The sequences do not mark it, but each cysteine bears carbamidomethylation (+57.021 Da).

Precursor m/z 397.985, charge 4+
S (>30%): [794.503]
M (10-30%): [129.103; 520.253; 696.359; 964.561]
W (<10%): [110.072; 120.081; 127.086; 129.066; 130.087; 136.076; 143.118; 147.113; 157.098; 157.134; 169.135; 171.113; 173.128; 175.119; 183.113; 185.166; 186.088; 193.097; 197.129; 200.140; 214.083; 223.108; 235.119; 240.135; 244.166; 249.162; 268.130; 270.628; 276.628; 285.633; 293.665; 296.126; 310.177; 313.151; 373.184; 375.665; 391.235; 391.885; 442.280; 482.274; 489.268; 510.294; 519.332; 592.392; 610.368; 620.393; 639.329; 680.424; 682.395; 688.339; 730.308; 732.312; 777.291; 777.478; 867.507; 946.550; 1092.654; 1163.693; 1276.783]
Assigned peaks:
147.113,y1 +K
482.274,y4 +PHT
610.368,y5 +K
867.507,y8 +GSI
964.561,y9 +P
1092.654,y10 +K
1163.693,y11 +A
1276.783,y12 +L
214.083,b2 +[Formyl]-GQ
313.151,b3 +V
129.103,y1-H2O
130.087,y1-NH3
946.550,y9-H2O
296.126,b3-NH3
186.088,a2
110.072,immonium H
Best hit: [Formyl]-GQVLAKPGSIKPHTK
Conf.: 85%
Molecular formula: C71H121N21O20; Explained intensity: 28%; Bond coverage: 9 of 14; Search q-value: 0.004

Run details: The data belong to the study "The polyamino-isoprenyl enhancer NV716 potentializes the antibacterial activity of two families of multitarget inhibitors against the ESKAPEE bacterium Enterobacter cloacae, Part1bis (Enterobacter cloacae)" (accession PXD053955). The sample was obtained from Enterobacter cloacae. Experimental condition: strain: ATCC 23355; material: cell lysate; extract: streptavidin enrichment of click-labelled proteins. The digestion used trypsin. Source instrument: Q Exactive Plus. Charge deconvolution was applied to those fragments whose charge was readable.